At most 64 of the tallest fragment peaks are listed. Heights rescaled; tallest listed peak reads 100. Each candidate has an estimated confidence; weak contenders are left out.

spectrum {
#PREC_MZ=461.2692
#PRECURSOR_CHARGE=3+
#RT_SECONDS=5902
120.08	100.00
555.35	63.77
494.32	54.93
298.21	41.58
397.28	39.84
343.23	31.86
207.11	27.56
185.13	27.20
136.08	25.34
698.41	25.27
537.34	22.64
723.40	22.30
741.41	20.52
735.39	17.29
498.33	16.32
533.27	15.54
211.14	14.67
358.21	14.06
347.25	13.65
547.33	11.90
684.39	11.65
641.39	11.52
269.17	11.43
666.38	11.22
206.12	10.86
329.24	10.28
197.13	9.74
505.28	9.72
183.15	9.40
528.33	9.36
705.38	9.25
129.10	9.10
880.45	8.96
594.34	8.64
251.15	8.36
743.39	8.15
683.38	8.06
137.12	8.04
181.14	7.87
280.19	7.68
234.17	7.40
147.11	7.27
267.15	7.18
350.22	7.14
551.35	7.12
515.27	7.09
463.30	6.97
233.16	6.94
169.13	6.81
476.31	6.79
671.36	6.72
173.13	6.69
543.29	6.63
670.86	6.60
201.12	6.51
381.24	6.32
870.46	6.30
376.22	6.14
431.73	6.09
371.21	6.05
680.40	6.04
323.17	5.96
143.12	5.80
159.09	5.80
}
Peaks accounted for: 120.08: Imm-F, 173.13: internal TV-CO, 183.15: internal PL-CO, 185.13: y1+, 201.12: internal TV, 211.14: internal PL, 234.17: b2+, 269.17: y5-H2O++, 298.21: y2+, 329.24: b3-H2O+, 347.25: b3+, 358.21: internal PLF, 371.21: y7++, 397.28: y3+, 476.31: b4-H2O+, 494.32: b4+, 498.33: y4+, 537.34: y5-H2O+, 555.35: y5+, 641.39: b5+, 666.38: y6-H2O+, 680.40: b6-H2O+, 684.39: y6+, 698.41: b6+, 723.40: y7-H2O+, 741.41: y7+, 870.46: y8-H2O+
Best candidate: K(+8.01)PLFFGEGTVLR(+10.01)
Probability: 99%
Alternative assignments: none
Calculated mass: 1380.7884 Da; Precursor mass error: -1.9 ppm; Intensity explained: 62%; Backbone bonds with an ion: 10 of 11; Source protein: Cytosolic purine 5'-nucleotidase (NT5C2, P49902); Residues: 292-303; Order taken from the database: K1-P2

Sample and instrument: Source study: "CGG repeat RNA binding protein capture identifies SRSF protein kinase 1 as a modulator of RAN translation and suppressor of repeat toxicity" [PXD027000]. Sample: Homo sapiens. Experimental condition: strain: HEK293T; material: cells; extract: FLAG pull-down of PP7-tagged RNA. For digestion, trypsin was used. Instrument = Orbitrap Fusion; fragmentation = HCD.